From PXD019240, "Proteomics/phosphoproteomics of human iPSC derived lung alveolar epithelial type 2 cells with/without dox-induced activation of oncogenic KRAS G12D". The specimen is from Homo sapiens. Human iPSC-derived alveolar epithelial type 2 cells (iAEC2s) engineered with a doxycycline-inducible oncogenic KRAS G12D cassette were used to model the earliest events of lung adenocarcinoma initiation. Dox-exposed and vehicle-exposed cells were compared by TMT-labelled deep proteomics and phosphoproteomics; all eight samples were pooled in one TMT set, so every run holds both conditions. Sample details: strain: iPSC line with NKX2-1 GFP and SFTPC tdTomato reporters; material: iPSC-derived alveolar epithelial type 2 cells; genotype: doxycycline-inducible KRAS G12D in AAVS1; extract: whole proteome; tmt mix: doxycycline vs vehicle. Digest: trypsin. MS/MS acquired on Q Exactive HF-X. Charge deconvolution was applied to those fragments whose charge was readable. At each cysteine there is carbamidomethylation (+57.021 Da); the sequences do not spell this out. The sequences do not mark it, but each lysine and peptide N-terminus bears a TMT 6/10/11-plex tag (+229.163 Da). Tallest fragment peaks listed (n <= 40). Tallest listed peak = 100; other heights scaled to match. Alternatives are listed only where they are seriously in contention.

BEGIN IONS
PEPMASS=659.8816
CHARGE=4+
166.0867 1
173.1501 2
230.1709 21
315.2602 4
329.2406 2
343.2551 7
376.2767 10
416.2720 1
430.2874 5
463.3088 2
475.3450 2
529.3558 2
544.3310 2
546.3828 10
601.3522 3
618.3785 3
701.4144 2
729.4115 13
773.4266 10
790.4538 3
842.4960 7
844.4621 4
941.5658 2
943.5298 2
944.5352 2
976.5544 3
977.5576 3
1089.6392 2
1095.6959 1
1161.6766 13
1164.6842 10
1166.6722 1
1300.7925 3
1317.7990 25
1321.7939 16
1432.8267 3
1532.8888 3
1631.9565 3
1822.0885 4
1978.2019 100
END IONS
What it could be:
1. VSQGQLVVM(ox)QPEKFQSK - 99%
Modified residues: oxidation on M9
Elemental formula: C109[13C]12H201N26[15N]3O33S
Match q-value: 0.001
Measured neutral mass: 2635.497 Da
Labelled peaks: 230.1709 (intact tag), 1321.7939 (y7), 729.4115 (b5), 376.2767 (y1), 842.4960 (b6), 1631.9565 (y10-CH4SO), 601.3522 (b4), 1532.8888 (y9-CH4SO), 1432.8267 (y8-NH3), 544.3310 (b3), 941.5658 (b7), 463.3088 (y2), 329.2406 (b1), 701.4144 (a5), 416.2720 (b2), 1095.6959 (y5)